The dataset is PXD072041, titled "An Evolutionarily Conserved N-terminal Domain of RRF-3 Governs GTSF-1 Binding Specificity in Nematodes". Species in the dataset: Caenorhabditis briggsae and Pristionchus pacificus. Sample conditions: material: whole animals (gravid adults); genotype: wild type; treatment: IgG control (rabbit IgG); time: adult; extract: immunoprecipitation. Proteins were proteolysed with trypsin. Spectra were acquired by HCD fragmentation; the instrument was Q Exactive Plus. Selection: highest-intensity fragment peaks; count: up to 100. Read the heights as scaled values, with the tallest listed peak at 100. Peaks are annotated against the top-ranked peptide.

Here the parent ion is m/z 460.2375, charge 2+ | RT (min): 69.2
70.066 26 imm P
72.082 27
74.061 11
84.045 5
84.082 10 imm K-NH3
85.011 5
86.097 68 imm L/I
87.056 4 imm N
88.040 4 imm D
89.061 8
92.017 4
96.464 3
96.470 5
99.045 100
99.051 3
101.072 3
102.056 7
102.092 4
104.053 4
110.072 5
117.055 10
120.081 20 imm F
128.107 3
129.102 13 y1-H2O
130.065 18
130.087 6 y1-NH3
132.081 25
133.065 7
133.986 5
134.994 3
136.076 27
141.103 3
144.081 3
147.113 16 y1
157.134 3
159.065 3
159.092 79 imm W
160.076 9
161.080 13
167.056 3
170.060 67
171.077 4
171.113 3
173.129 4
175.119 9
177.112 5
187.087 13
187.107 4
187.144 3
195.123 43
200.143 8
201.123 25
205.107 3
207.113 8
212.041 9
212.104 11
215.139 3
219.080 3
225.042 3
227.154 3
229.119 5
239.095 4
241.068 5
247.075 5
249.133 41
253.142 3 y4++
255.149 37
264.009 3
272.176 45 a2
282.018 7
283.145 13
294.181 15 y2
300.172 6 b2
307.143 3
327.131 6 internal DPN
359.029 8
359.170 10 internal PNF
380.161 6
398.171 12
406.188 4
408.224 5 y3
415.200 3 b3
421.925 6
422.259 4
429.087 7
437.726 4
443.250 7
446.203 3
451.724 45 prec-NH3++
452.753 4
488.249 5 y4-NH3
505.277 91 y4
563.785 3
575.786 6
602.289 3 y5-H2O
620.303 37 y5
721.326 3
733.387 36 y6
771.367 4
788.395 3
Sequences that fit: {"WLDPNFK": "99%"}
PTMs: none
Chemical formula: C45H62N10O11
Monoisotopic mass: 918.4600 Da
Precursor error: +0.5 ppm
Backbone bonds with an ion: 6 of 6
Order taken from the database: none